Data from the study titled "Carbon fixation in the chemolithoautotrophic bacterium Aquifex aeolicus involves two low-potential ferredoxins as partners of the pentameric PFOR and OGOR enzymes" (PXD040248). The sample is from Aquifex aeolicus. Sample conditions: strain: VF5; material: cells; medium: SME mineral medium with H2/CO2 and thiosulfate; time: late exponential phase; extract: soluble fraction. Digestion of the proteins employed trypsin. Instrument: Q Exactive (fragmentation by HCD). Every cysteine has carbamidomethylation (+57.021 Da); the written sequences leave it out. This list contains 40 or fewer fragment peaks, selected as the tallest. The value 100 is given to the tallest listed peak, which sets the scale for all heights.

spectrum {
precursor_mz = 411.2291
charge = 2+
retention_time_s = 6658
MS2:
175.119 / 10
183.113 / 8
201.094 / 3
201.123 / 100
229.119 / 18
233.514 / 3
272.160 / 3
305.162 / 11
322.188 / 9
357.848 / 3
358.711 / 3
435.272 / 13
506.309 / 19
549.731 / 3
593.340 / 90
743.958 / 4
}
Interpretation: DLSAIFR - 0.99
Mods: none | Theoretical neutral mass: 820.4443 Da | Mass error: -0.8 ppm | Bond coverage: 5 of 6 | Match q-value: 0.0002 | Source protein: Phenylalanine--tRNA ligase beta subunit (pheT, O67620) | Species: Aquifex aeolicus
Interpreted peaks: [(175.119, "y1"), (201.123, "a2"), (229.119, "b2"), (272.160, "int LSA"), (305.162, "y2-NH3"), (322.188, "y2"), (435.272, "y3"), (506.309, "y4"), (593.340, "y5")]